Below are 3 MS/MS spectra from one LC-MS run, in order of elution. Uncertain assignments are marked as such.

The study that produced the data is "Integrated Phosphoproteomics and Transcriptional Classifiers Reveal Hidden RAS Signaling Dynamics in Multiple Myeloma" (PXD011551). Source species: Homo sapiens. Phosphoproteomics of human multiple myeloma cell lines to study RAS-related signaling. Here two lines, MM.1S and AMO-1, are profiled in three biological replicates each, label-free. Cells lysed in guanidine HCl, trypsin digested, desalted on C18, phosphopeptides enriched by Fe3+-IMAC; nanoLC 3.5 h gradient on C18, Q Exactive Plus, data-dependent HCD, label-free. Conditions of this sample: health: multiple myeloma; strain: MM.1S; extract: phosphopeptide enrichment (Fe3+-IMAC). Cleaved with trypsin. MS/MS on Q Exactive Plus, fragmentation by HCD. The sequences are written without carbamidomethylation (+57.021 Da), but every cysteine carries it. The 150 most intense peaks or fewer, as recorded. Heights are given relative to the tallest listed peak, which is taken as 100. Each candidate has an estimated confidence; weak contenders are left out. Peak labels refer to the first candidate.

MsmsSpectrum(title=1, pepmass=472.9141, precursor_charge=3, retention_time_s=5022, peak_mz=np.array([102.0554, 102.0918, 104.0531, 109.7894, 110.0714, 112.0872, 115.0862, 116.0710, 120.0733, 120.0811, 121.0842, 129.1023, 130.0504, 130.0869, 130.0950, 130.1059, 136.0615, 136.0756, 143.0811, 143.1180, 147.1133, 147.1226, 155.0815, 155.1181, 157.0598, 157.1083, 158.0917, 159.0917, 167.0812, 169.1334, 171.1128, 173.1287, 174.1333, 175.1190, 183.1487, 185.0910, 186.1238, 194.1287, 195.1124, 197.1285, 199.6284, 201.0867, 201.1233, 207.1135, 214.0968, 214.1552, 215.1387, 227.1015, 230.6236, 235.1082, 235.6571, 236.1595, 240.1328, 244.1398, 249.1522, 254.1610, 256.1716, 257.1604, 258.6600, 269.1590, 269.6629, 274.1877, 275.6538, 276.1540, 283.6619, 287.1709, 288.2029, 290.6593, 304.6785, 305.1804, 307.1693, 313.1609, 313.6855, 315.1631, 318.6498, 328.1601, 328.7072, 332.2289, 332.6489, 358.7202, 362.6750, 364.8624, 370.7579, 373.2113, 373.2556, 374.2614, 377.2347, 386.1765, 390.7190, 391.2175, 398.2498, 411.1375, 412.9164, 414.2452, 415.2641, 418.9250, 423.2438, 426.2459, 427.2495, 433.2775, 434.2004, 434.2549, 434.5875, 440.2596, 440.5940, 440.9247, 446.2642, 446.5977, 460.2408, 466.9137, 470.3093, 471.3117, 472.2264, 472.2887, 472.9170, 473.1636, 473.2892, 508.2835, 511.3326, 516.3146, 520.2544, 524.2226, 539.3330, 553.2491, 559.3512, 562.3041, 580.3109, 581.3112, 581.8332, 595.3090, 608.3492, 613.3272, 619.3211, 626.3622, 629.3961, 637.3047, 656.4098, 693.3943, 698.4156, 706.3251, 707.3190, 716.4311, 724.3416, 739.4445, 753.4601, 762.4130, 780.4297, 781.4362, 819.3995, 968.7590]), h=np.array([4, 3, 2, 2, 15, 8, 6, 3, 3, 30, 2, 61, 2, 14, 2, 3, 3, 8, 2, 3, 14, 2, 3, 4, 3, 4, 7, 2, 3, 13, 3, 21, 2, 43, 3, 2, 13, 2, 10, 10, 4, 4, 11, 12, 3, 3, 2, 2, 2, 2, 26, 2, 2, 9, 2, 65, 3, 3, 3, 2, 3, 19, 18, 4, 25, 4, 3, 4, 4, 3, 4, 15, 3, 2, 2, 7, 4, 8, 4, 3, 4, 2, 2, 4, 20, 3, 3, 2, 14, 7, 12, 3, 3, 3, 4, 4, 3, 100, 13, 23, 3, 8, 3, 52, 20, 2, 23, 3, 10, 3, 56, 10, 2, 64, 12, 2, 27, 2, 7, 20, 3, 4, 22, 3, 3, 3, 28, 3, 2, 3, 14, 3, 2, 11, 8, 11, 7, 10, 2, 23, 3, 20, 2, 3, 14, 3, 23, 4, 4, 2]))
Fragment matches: 104.0531 -> Imm-M; 112.0872 -> Imm-R-NH3; 129.1023 -> y1-H2O; 130.0869 -> y1-NH3; 147.1133 -> y1; 244.1398 -> b2; 258.6600 -> y5-CH4SO++; 269.1590 -> int(TGK-H2O); 287.1709 -> int(TGK); 290.6593 -> y5++; 313.1609 -> b3-H3PO4; 313.6855 -> b6-H3PO4++; 332.2289 -> y3; 358.7202 -> y7-CH4SO++; 362.6750 -> b6++; 390.7190 -> y7++; 391.2175 -> y7++ isotope; 411.1375 -> b3; 415.2641 -> y4-H2O; 426.2459 -> b4-H3PO4; 427.2495 -> b4-H3PO4 isotope; 433.2775 -> y4; 440.2596 -> prec-H3PO4+++; 440.5940 -> prec-H3PO4+++ isotope; 440.9247 -> prec-H3PO4+++ 2nd isotope; 466.9137 -> prec-H2O+++; 472.9170 -> prec+++; 516.3146 -> y5-CH4SO; 524.2226 -> b4; 539.3330 -> b5-H3PO4; 562.3041 -> y5-H2O; 580.3109 -> y5; 581.3112 -> y5 isotope; 581.8332 -> y11-H3PO4++; 626.3622 -> b6-H3PO4; 629.3961 -> y6-CH4SO; 637.3047 -> b5; 693.3943 -> y6; 706.3251 -> b6-H2O; 707.3190 -> b6-NH3; 716.4311 -> y7-CH4SO; 724.3416 -> b6; 739.4445 -> b7-H3PO4; 762.4130 -> y7-H2O; 780.4297 -> y7; 781.4362 -> y7 isotope
Leading candidate: RSS(+79.97)LLSLM(+15.99)TGKK
Confidence: probable, 90%
Other candidates: RS(+79.97)SLLSLM(+15.99)TGKK (unlikely, 5%)
The peaks do not settle the modification site.
Elemental formula: C56H106N17O21PS; Theoretical neutral mass: 1415.7208 Da; Precursor error: -0.2 ppm; Protein's organism: Homo sapiens; Measured neutral mass: 1415.720 Da; Residues whose order the peaks leave open: R1-S2, G10-K11

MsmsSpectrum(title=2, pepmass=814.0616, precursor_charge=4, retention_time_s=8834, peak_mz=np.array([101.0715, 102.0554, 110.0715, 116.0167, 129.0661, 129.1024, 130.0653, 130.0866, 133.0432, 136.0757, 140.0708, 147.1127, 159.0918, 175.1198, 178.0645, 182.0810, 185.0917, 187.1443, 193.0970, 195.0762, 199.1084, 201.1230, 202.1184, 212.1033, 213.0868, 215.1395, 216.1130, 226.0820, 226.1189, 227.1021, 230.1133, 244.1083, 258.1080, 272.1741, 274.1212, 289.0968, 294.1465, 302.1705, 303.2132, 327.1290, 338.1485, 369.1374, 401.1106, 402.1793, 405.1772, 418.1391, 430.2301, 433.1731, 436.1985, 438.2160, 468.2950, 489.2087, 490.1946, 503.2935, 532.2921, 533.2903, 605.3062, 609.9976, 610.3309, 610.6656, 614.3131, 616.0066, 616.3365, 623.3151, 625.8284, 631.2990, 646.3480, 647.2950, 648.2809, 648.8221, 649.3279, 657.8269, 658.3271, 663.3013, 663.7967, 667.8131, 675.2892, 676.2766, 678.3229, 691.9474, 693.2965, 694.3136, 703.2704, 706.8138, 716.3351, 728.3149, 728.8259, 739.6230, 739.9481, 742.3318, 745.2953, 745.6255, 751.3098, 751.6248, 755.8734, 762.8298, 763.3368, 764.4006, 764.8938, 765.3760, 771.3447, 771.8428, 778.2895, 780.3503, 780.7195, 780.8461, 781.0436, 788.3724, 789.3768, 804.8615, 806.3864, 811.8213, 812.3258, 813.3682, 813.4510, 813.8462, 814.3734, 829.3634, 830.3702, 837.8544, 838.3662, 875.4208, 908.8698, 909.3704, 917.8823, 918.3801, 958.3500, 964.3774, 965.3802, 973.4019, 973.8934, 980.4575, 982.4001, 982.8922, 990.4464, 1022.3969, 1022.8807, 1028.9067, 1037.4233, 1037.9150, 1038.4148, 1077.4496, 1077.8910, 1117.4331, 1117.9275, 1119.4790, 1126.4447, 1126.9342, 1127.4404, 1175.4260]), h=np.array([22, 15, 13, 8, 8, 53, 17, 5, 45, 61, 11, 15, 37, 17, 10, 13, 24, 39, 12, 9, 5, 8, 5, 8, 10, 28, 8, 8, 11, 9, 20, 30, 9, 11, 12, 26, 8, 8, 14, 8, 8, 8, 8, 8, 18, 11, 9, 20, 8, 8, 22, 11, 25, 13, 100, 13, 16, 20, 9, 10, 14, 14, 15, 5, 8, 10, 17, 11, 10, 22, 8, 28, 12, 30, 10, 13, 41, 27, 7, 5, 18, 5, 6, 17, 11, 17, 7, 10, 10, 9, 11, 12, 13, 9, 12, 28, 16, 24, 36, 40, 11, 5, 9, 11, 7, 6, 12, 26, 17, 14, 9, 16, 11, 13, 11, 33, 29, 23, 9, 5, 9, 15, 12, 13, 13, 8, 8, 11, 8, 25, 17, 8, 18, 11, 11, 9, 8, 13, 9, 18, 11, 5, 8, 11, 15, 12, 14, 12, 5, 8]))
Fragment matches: 101.0715 -> a1; 102.0554 -> Imm-E; 129.1024 -> y1-H2O; 130.0866 -> y1-NH3; 133.0432 -> Imm-C(cam); 136.0757 -> Imm-Y; 147.1127 -> y1; 159.0918 -> Imm-W; 202.1184 -> a2; 212.1033 -> b2-H2O; 213.0868 -> b2-NH3; 230.1133 -> b2; 303.2132 -> y2; 402.1793 -> int(ICQ); 418.1391 -> int(CQE); 433.1731 -> b4-NH3; 438.2160 -> y7++; 489.2087 -> b5-H2O; 490.1946 -> b5-NH3; 503.2935 -> y4; 667.8131 -> y11++; 675.2892 -> b6-H2O; 676.2766 -> b6-NH3; 693.2965 -> b6; 751.3098 -> y12++; 788.3724 -> b7-H2O; 789.3768 -> b7-H2O isotope; 806.3864 -> b7; 875.4208 -> y7; 990.4464 -> y8; 1077.4496 -> b9-NH3; 1119.4790 -> y9; 1175.4260 -> y19-H3PO4++
Leading candidate: QTGYGWICQECDS(+79.97)SS(+79.97)SKEDENEAERK
Confidence: unlikely, 35%
Other candidates: QTGYGWICQECDSS(+79.97)S(+79.97)SKEDENEAERK (unlikely, 25%); QTGYGWICQECDS(+79.97)S(+79.97)SSKEDENEAERK (unlikely, 15%); QTGYGWICQECDS(+79.97)SSS(+79.97)KEDENEAERK (unlikely, 5%); anything else (unlikely, 20%)
The peaks do not settle the modification site.
Protein's organism: Homo sapiens; Measured neutral mass: 3252.217 Da

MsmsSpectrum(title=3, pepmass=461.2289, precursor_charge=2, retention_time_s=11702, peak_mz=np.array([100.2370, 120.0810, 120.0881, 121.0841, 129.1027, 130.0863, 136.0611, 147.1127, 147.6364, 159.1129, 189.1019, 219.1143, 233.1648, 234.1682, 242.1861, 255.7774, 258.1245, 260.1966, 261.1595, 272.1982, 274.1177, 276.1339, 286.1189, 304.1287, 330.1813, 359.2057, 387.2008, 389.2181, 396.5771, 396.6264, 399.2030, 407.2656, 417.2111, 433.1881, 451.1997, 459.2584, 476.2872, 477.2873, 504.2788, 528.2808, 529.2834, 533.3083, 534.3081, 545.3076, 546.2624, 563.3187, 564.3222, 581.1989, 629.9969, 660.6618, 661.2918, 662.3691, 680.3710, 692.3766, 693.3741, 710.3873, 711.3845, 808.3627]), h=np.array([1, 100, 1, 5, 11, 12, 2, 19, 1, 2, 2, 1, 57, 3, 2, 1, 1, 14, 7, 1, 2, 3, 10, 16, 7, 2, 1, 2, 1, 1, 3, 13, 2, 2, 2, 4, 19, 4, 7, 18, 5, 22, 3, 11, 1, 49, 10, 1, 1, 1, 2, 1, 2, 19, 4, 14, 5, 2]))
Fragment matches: 120.0810 -> Imm-F; 121.0841 -> Imm-F isotope; 129.1027 -> y1-H2O; 130.0863 -> y1-NH3; 147.1127 -> y1; 233.1648 -> a2; 234.1682 -> a2 isotope; 242.1861 -> y2-H2O; 260.1966 -> y2; 261.1595 -> b2; 330.1813 -> b3-H2O; 407.2656 -> y3; 417.2111 -> b4-H3PO4; 476.2872 -> y4-H3PO4; 477.2873 -> y4-H3PO4 isotope; 563.3187 -> y5-H3PO4; 564.3222 -> y5-H3PO4 isotope; 661.2918 -> y5; 710.3873 -> y6-H3PO4; 711.3845 -> y6-H3PO4 isotope; 808.3627 -> y6
Leading candidate: LFSS(+79.97)FLK
Confidence: likely, 75%
Other candidates: LFS(+79.97)SFLK (unlikely, 20%)
The peaks do not settle the modification site.
Protein's organism: Homo sapiens; Measured neutral mass: 920.443 Da